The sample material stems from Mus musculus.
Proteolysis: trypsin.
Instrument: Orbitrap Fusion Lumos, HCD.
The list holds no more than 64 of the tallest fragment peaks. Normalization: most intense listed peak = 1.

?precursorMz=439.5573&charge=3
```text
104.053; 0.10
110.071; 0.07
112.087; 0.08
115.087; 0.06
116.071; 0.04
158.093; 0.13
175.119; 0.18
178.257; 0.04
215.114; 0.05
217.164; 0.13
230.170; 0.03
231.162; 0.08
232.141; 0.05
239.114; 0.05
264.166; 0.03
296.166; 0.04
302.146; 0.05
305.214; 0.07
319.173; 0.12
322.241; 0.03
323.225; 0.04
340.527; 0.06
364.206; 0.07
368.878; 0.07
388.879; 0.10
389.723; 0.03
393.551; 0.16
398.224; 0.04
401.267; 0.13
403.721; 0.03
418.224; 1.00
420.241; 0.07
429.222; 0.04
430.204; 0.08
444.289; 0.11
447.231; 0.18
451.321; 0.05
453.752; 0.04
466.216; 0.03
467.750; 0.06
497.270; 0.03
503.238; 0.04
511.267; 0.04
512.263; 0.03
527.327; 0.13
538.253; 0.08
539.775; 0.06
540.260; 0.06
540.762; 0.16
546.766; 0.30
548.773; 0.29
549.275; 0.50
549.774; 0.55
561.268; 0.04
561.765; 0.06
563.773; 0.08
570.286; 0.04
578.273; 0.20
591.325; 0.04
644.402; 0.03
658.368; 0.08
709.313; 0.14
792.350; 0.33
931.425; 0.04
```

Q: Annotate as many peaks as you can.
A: y1 (175.119) | y2 (232.141) | y3 (319.173) | y4 (447.231) | y5 (578.273) | y6 (709.313) | b1^2+ (231.162) | y1-NH3 (158.093) | y2-NH3 (215.114) | y3-NH3 (302.146) | y4-H2O (429.222) | y4-NH3 (430.204) | y7-CH4SO (792.350) | b2-NH3 (591.325) | b2-NH3^2+ (296.166) | parent-CH4SO^3+ (418.224) | M immonium (104.053) | R-NH3 immonium (112.087) | intact tag (305.214)

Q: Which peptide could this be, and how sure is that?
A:
1. [TMTpro]-RM[Oxidation]MMQSGR | 98%

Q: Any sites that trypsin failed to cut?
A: After R1; 1 in total.

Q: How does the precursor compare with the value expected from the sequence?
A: We calculate m/z 439.5567, so the error is +1.3 ppm.

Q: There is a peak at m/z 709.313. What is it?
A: The peak at m/z 709.313 is y6: the last 6 residues (MMQSGR), charge 1+.